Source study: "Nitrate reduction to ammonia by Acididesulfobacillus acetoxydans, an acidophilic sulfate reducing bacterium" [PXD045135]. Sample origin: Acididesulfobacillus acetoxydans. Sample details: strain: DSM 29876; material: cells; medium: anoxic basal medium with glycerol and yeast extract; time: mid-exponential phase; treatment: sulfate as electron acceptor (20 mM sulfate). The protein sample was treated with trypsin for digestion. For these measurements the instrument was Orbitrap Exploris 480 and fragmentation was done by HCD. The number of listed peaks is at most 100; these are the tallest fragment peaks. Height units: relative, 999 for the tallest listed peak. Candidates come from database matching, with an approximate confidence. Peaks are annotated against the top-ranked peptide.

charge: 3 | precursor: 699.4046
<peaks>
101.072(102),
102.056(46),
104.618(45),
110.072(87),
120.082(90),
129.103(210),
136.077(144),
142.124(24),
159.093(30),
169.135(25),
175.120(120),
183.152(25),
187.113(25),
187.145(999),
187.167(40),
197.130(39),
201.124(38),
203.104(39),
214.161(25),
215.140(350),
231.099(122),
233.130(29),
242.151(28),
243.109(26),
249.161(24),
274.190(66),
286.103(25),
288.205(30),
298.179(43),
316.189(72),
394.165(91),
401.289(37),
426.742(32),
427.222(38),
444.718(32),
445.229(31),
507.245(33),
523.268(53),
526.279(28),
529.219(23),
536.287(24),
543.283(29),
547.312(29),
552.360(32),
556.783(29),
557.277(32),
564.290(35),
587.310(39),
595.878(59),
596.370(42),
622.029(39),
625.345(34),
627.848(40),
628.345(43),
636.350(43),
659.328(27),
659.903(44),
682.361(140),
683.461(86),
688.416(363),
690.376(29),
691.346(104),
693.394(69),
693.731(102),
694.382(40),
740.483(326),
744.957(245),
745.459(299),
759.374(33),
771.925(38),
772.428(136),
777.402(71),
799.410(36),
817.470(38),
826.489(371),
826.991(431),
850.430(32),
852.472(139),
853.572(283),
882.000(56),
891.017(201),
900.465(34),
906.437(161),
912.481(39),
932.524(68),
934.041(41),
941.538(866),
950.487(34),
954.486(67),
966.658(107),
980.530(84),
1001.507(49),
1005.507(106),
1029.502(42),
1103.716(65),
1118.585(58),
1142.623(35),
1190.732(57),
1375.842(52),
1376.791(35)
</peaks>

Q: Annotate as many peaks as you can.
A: y1 +R (175.120) | y2 +L (288.205) | y3 +L (401.289) | y6 +PGK (683.461) | y7 +G (740.483) | y8 +L (853.572) | y9 +I (966.658) | y10 +H (1103.716) | y10²⁺ (552.360) | y11 +S (1190.732) | y11²⁺ (595.878) | y12²⁺ +Q (659.903) | y13 +G (1375.842) | y13²⁺ (688.416) | y14²⁺ +L (744.957) | y15²⁺ +Y (826.489) | y16²⁺ +E (891.017) | y17²⁺ +T (941.538) | b2 +TL (215.140) | b3 +T (316.189) | b4 +E (445.229) | y15-H2O²⁺ (817.470) | y16-H2O²⁺ (882.000) | y17-H2O²⁺ (932.524) | b2-H2O (197.130) | b3-H2O (298.179) | b4-H2O (427.222) | b10-H2O²⁺ (556.783) | b10-NH3²⁺ (557.277) | a2 (187.145) | precursor-H2O³⁺ (693.394) | precursor-NH3³⁺ (693.731) | internal-TE-CO (203.104) | internal-TE (231.099) | internal-TEY (394.165) | internal-LTEY (507.245) | imm. Q (101.072) | imm. E (102.056) | imm. H (110.072) | imm. Y (136.077) | y14²⁺+i (745.459) | y15²⁺+i (826.991)

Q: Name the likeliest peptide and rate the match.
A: TLTEYLGQSHILGPGKLLR
Probability: 99%
Also possible: n/a
Likely also present: RVGAEYTEVLQGLGVHDVR [z=3] - y2 (274.190) | y4 (526.279) | y5 (625.345) | y8 (852.472) | b8 (906.437) | y9 (980.530) | b9 (1005.507) | b10 (1118.585)